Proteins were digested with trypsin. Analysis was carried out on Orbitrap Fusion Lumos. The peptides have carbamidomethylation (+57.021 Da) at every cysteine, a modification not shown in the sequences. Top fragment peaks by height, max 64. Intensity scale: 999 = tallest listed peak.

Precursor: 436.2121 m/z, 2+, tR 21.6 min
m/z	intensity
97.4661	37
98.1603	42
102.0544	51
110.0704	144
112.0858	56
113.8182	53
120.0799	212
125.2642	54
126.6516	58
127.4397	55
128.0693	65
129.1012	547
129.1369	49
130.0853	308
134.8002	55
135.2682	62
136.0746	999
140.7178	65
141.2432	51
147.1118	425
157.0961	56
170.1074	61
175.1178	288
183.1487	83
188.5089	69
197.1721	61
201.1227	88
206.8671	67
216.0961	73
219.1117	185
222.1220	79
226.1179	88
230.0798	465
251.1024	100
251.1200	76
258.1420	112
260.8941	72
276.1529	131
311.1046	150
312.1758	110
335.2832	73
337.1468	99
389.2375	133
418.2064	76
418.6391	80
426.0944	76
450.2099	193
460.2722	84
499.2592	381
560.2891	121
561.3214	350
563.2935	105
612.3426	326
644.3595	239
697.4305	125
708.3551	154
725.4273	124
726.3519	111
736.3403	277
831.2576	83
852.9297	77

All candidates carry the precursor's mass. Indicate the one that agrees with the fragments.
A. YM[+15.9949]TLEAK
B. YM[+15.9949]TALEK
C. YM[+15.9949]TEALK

B
Per candidate, the matched b and y ions number 5 for A, 7 for B and 5 for C.

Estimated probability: 99%
Ions assigned:
mz,ion
136.0746,Y immonium
129.1012,y1-H2O
147.1118,y1
561.3214,y5
130.0853,y1-NH3
644.3595,y6-CH4SO
708.3551,y6
311.1046,b2
389.2375,y3
276.1529,y2
258.1420,y2-H2O
460.2722,y4
102.0544,E immonium